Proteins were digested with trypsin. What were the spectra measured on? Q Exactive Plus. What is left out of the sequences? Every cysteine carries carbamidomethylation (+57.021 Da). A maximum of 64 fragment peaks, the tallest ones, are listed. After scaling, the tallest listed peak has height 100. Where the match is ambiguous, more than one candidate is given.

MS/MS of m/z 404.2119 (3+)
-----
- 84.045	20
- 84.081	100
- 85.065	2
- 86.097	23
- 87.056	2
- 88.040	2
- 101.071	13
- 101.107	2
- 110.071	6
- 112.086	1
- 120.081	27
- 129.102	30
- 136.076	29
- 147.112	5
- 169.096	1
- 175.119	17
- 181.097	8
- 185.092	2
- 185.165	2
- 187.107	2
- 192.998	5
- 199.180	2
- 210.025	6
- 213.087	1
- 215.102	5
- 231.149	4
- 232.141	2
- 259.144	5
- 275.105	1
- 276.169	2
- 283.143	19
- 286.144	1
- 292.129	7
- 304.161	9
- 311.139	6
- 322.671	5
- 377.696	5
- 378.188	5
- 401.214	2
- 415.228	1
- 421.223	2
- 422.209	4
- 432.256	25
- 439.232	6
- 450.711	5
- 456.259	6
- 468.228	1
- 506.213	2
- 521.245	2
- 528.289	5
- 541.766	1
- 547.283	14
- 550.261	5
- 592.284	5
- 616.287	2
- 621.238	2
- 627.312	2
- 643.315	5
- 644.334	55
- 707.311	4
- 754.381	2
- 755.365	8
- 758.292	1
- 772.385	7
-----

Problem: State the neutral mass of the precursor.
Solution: 1209.614 Da, the result of (m/z minus 1.00728) times 3.

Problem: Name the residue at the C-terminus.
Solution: Arginine (R)

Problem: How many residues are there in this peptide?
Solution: Its length is 9 residues.

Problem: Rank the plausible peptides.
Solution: KFYQPDKER (firm, 99%)

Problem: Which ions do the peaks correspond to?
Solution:
- 175.12: y1+
- 304.16: y2+
- 432.26: y3+
- 547.28: y4+
- 644.33: y5+
- 322.67: y5++
- 772.39: y6+
- 468.23: y7++
- 541.77: y8++
- 276.17: b2+
- 439.23: b3+
- 415.23: y3-NH3+
- 627.31: y5-NH3+
- 754.38: y6-H2O+
- 755.37: y6-NH3+
- 377.70: y6-H2O++
- 378.19: y6-NH3++
- 259.14: b2-NH3+
- 421.22: b3-H2O+
- 422.21: b3-NH3+
- 550.26: b4-NH3+
- 101.11: a1+
- 185.09: internal PD-CO
- 213.09: internal PD
- 283.14: internal FY-CO
- 292.13: internal YQ
- 311.14: internal FY
- 84.05: imm E-H2O
- 84.08: imm K-NH3
- 88.04: imm D
- 101.07: imm Q
- 112.09: imm R-NH3
- 120.08: imm F
- 136.08: imm Y

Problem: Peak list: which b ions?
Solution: b2 and b3.

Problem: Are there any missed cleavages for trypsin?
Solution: Missed sites: 2, after K1 and K7.